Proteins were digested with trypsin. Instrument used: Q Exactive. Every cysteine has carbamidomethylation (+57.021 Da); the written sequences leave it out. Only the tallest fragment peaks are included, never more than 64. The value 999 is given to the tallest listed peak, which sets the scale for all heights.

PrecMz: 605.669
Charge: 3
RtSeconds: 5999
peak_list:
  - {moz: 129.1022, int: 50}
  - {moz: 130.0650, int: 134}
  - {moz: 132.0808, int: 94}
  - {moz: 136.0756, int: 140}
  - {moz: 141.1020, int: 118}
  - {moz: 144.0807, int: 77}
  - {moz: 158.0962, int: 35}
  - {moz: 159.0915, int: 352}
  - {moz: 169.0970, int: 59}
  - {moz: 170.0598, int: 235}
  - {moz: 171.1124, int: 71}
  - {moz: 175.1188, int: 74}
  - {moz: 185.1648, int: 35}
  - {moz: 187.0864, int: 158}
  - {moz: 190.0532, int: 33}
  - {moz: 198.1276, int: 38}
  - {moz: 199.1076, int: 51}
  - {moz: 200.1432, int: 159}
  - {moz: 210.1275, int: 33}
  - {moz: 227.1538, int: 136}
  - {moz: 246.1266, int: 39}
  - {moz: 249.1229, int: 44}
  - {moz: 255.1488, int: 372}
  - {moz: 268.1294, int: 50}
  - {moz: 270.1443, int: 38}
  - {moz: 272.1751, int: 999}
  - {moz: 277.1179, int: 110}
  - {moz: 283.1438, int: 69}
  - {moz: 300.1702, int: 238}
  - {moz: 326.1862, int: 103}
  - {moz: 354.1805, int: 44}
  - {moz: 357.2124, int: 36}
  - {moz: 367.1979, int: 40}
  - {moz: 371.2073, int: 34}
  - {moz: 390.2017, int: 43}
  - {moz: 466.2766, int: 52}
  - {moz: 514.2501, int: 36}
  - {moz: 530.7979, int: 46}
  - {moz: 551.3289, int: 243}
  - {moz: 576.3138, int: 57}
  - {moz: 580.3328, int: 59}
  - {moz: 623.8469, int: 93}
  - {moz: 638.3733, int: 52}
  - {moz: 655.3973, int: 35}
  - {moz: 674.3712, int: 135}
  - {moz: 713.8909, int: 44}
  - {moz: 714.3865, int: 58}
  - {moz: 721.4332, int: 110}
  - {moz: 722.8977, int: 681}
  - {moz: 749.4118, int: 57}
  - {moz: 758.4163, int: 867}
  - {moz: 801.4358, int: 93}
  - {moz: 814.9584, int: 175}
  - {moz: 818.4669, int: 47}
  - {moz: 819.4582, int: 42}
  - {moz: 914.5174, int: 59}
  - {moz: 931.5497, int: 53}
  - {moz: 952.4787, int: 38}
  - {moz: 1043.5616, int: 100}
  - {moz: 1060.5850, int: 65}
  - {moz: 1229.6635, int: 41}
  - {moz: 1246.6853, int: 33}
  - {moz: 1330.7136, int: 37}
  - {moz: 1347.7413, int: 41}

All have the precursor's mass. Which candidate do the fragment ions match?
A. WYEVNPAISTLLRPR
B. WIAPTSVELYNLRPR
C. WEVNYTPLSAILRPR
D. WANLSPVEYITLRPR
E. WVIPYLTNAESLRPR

Result: B, WIAPTSVELYNLRPR. Matched b and y ions: 3 for A, 17 for B, 3 for C, 3 for D and 4 for E.

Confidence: confident
What each peak is: 136.0756 Y immonium | 141.1020 internal-AP-CO | 159.0915 W immonium | 169.0970 internal-AP | 171.1124 internal-PT-CO | 175.1188 y1 | 199.1076 internal-PT | 270.1443 internal-APT | 300.1702 b2 | 371.2073 b3 | 466.2766 y7++ | 514.2501 internal-PTSVE | 530.7979 y8++ | 580.3328 y9++ | 623.8469 y10++ | 638.3733 y5-NH3 | 655.3973 y5 | 674.3712 y11++ | 713.8909 y12-H2O++ | 714.3865 y12-NH3++ | 722.8977 y12++ | 749.4118 y13-H2O++ | 758.4163 y13++ | 801.4358 y6-NH3 | 814.9584 y14++ | 818.4669 y6 | 914.5174 y7-NH3 | 931.5497 y7 | 1043.5616 y8-NH3 | 1060.5850 y8 | 1229.6635 y10-NH3 | 1246.6853 y10 | 1330.7136 y11-NH3 | 1347.7413 y11